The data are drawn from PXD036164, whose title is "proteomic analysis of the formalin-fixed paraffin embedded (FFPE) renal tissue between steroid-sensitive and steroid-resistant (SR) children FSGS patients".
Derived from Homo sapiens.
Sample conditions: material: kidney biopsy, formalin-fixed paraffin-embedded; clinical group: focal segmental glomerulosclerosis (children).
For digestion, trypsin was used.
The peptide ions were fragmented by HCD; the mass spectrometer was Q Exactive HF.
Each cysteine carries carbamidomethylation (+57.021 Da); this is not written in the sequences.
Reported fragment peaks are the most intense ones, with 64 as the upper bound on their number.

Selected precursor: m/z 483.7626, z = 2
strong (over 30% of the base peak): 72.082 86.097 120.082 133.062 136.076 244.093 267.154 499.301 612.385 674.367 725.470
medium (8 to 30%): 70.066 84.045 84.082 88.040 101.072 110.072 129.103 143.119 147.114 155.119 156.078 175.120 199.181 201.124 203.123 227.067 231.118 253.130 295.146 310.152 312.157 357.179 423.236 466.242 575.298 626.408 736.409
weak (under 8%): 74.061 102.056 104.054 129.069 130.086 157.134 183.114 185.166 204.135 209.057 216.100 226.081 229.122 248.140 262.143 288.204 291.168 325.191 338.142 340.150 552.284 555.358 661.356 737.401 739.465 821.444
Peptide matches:
1. VMALELGPH (very likely)
Modified residues: none
Formula: C43H71N11O12S
Calculated mass: 965.5004 Da
Cleavages seen: 6 of 8
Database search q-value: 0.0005
Protein: L-xylulose reductase (DCXR, Q7Z4W1)
Residues: 162-170
Taxon: Homo sapiens
Peptide ends: one end was not made by the enzyme
Ion assignments: 156.078 = y1, 253.130 = y2, 310.152 = y3, 423.236 = y4, 552.284 = y5, 736.409 = y7, 231.118 = b2, 203.123 = a2, 70.066 = P immonium, 72.082 = V immonium, 84.045 = E-H2O immonium, 86.097 = L/I immonium, 102.056 = E immonium, 104.054 = M immonium, 110.072 = H immonium